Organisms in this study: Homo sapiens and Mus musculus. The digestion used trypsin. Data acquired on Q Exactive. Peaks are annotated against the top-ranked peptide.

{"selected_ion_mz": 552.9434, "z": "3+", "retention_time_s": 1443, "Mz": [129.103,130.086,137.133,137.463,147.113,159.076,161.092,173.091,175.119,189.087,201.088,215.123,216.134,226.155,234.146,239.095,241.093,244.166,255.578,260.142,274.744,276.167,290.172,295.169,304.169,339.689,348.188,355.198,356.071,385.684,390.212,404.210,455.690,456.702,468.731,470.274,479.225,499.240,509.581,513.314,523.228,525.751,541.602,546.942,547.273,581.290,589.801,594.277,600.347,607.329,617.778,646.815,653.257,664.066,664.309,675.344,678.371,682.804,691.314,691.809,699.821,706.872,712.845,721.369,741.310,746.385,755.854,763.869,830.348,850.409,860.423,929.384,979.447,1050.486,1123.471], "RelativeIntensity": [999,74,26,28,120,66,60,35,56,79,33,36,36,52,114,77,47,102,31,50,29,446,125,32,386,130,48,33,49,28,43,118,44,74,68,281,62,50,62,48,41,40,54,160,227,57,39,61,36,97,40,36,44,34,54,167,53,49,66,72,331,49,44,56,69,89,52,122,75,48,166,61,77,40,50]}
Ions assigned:
ion	m/z
y1-H2O	129.10
y1-NH3	130.09
y1	147.11
y2-H2O	216.13
y2	234.15
b5-H2O^2	295.17
b5^2	304.17
b6^2	339.69
y3	348.19
b7^2	404.21
b8^2	468.73
b4	470.27
y4	479.23
b9^2	525.75
p-H2O^3	546.94
p-NH3^3	547.27
b10-NH3^2	581.29
b10^2	589.80
y10^2	594.28
b5	607.33
b11-NH3^2	646.82
b6	678.37
y6	721.37
b13^2	755.85
y7	850.41
y8	979.45
b9	1050.49
Best match: RVVDHAEENKMNSK (99%)
PTMs: none; Chemical formula: C67H113N23O24S; Intensity explained: 50%; Bonds covered: 10 of 13